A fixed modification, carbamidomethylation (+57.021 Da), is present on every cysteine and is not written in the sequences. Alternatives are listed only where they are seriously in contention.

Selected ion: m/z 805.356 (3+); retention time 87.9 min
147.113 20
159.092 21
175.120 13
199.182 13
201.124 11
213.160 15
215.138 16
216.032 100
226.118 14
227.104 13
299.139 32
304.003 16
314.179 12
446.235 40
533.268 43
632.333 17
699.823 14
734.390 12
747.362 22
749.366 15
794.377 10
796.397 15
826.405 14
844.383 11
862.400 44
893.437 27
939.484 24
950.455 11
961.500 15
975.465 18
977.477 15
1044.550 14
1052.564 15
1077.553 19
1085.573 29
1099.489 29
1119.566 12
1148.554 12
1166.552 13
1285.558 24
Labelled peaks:
y1	175.120
y4	446.235
y5	533.268
y6	632.333
y7	747.362
y8-H2O	844.383
y8	862.400
y9	975.465
Leading candidate: EDEFSTPFEVEEIDDVSPSSR (good)
Modifications: none
Elemental formula: C103H152N24O43
Matched intensity: 25%
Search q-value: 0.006
Measured neutral mass: 2413.046 Da
Order not fixed by the main ion series: E1-E12, P18-S20

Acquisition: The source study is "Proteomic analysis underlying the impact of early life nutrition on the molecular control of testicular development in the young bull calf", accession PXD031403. The sample was sourced from Bos taurus. The sample: material: testes parenchyma. Proteins were cut into peptides with trypsin. The instrument in this experiment was Q Exactive; ions were fragmented by HCD.